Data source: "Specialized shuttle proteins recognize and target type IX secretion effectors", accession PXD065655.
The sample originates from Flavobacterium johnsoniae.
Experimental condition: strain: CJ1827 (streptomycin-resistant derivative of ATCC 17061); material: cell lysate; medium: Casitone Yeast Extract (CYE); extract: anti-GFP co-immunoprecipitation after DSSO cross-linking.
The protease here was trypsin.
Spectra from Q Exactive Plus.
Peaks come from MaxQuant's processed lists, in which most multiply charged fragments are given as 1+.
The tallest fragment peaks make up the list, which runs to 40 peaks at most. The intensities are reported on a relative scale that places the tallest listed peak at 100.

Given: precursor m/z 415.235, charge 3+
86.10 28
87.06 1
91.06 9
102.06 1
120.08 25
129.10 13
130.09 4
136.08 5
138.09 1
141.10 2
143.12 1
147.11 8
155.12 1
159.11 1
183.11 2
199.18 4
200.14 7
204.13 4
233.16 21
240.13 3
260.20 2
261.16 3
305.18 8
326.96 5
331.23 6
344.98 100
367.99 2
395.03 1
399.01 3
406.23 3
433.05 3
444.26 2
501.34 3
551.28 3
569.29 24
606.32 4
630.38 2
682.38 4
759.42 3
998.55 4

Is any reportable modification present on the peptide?
No reportable modification.

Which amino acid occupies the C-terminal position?
The residue is lysine (K).

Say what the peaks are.
y1 +K 147.11, y2 +L 260.20, y3 +A 331.23, y5 +GI 501.34, y6 +E 630.38, y7 +E 759.42, y8++ +K 444.26, y1-H2O 129.10, y1-NH3 130.09, y9-H2O 998.55, a1 87.06, a2 200.14, Imm-L/I 86.10, Imm-E 102.06

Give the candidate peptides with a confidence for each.
NIEKEEGIALK
Confidence: very high